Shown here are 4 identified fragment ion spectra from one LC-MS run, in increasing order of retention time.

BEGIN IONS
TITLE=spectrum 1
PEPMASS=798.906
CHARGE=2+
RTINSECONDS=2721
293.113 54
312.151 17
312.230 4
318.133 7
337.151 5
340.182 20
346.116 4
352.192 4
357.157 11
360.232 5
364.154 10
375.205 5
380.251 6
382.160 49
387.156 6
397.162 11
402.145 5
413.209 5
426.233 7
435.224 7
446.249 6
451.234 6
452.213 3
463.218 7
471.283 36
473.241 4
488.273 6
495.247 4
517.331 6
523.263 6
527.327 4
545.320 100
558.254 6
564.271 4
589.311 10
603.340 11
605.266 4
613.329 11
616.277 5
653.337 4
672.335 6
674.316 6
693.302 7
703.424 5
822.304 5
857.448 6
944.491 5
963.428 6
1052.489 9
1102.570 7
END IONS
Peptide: FRAAVPSGASTGIYEA, 0.90
Assigned peaks:
y3-H2O: 364.154
y3: 382.160
int. TGIY: 435.224
b4: 446.249
int. GIYE: 463.218
y4: 495.247
b5: 545.320
b9: 857.448
b10: 944.491
y11: 1052.489
b12: 1102.570

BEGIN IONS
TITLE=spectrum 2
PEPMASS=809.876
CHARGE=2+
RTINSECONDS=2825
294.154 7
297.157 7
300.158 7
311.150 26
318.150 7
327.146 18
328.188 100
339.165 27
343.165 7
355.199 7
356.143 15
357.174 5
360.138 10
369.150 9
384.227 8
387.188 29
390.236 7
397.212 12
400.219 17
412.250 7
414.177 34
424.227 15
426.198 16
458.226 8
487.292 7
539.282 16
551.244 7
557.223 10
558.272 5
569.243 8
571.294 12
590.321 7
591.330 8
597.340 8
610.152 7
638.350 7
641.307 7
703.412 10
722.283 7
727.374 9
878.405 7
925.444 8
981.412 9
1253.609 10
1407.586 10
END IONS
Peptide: IVDPNVDEHSVMTY, 0.90
Assigned peaks:
int. SVM: 318.150
b3: 328.188
y3: 414.177
int. VDPN: 426.198
b5: 539.282
b6: 638.350
y8: 981.412

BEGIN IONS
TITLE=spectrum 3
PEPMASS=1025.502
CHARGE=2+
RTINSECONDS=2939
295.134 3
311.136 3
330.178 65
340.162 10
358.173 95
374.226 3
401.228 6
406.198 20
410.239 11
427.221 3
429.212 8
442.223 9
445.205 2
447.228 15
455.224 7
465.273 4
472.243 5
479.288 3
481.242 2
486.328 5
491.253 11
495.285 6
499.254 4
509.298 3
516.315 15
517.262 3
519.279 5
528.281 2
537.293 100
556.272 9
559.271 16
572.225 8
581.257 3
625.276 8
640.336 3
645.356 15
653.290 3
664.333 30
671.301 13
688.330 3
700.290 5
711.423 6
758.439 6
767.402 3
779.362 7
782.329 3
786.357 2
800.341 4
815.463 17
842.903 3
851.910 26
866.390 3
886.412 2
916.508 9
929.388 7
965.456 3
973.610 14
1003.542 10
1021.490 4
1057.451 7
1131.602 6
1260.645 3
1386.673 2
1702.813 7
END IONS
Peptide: PALQGAQTKMSASDPNSSIF, 0.90
Assigned peaks:
b4: 410.239
y6: 664.333
b8: 767.402
y7: 779.362
b17^2: 842.903
y8: 866.390
b18^2: 886.412
b14: 1386.673

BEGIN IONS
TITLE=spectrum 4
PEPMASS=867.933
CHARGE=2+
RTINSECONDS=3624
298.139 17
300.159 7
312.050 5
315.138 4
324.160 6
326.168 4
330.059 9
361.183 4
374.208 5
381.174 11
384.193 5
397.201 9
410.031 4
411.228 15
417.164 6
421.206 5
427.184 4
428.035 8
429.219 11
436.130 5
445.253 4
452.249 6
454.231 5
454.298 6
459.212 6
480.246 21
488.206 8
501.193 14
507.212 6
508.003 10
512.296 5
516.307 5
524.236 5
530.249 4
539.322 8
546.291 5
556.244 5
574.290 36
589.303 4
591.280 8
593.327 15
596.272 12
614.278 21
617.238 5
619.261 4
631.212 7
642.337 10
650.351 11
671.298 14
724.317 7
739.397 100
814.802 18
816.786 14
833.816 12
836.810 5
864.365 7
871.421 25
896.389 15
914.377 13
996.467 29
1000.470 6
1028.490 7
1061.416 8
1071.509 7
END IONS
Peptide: AADQDLGPEVPPEGVLGA, 0.90
Assigned peaks:
int. PEV: 326.168
int. PPEG: 381.174
int. PPEGV: 480.246
b5: 501.193
int. PPEGVL: 593.327
b6-H2O: 596.272
b6: 614.278
b7: 671.298
y8: 739.397
b10: 996.467

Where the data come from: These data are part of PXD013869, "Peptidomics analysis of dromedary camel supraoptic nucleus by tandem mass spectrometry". The sample was taken from Camelus dromedarius. Sample conditions: run type: fraction series; material: supraoptic nucleus; setting: winter; extract: aqueous 2,5-dihydroxybenzoic acid extract, C18 HPLC fraction. Take into account that no protease digestion was applied to these peptides. Instrument of acquisition: impact HD.